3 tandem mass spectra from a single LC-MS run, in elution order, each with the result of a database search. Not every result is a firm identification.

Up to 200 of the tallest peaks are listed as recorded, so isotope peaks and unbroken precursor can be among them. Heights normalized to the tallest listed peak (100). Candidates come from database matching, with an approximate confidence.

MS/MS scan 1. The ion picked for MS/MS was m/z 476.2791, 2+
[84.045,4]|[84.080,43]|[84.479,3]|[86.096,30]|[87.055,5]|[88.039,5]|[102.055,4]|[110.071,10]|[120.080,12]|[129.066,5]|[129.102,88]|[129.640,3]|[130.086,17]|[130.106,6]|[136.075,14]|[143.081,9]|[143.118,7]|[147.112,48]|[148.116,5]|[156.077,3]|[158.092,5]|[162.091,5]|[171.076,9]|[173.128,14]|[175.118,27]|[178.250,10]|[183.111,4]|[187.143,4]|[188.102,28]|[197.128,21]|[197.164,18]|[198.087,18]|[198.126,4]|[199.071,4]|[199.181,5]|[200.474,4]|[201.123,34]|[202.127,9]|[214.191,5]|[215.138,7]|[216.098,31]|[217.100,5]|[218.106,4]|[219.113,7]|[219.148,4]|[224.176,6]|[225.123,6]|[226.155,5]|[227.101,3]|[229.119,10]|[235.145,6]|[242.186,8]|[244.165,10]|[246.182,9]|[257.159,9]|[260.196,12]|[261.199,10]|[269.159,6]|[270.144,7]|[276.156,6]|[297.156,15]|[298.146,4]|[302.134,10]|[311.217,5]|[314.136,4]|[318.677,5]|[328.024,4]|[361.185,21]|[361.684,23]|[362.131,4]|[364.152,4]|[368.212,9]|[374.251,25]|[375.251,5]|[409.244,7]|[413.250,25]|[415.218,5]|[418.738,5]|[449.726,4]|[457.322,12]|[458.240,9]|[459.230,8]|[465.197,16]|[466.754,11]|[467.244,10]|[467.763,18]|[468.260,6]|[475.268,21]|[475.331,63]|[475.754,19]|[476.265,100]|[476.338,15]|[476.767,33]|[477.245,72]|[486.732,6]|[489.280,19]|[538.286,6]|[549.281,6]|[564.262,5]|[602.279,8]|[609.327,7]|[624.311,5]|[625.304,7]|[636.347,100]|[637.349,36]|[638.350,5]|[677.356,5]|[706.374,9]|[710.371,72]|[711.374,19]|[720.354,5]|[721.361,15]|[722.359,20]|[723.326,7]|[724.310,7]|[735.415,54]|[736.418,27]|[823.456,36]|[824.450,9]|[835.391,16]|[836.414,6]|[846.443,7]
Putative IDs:
1. KITAEYVK, near certain
Matched intensity: 27%
Order not fixed by the main ion series: none
Matched peaks:
imm(E-18): 84.045
imm(K-17): 84.080
imm(L/I): 86.096
imm(E): 102.055
y1-18: 129.102
y1-17: 130.086
y1-18 13C: 130.106
imm(Y): 136.075
y1: 147.112
y1 13C: 148.116
a2: 214.191
b2-18: 224.176
b2: 242.186
y2: 246.182
internal TAE: 302.134
internal AEY: 364.152
y3: 409.244
internal ITAE: 415.218
internal TAEY: 465.197
parent-17^2: 467.763
parent-17^2 13C: 468.260
y4: 538.286
y5: 609.327
b6: 706.374
y6: 710.371
y6 13C: 711.374
y7: 823.456

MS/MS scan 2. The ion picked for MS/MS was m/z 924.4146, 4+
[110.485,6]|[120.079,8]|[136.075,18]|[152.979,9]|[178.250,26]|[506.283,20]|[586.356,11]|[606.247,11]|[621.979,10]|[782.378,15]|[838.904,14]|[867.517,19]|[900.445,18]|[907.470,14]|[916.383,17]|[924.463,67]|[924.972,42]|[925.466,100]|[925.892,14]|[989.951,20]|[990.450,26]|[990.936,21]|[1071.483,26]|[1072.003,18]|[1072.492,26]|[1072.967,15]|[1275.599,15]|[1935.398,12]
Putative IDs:
1. LSENEAM[+15.9949]IYTNDGVYGNMNC[+71.0371]ILFDHQEPHPR, toss-up
Matched peaks:
imm(F): 120.079
imm(Y): 136.075
y4: 506.283
y13^2: 838.904
y7: 900.445
y16^2: 989.951
y16^2 13C: 990.450
y17^2: 1071.483

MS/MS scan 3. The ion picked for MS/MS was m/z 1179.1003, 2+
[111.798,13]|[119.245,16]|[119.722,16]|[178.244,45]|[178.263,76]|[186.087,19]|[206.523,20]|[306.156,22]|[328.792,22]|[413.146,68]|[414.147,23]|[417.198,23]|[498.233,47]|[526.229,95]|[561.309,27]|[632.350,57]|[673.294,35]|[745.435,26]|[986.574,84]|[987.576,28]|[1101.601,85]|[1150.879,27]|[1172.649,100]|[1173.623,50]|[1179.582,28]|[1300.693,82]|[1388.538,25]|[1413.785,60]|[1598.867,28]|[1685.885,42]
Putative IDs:
1. [Gln->pyro-Glu]-QDWIFSGQLQANGALIASLWR, very likely
Matched intensity: 38%
Order not fixed by the main ion series: Q1-W3, S6-N12, G13-L15, S18-R21
Matched peaks:
b3: 413.146
b3 13C: 414.147
a4: 498.233
b4: 526.229
y4: 561.309
y5: 632.350
b5: 673.294
y6: 745.435
y9: 986.574
y9 13C: 987.576

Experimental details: Sample details: organism: Saccharomyces cerevisiae. Cleaved with trypsin. Fragmentation was carried out by HCD.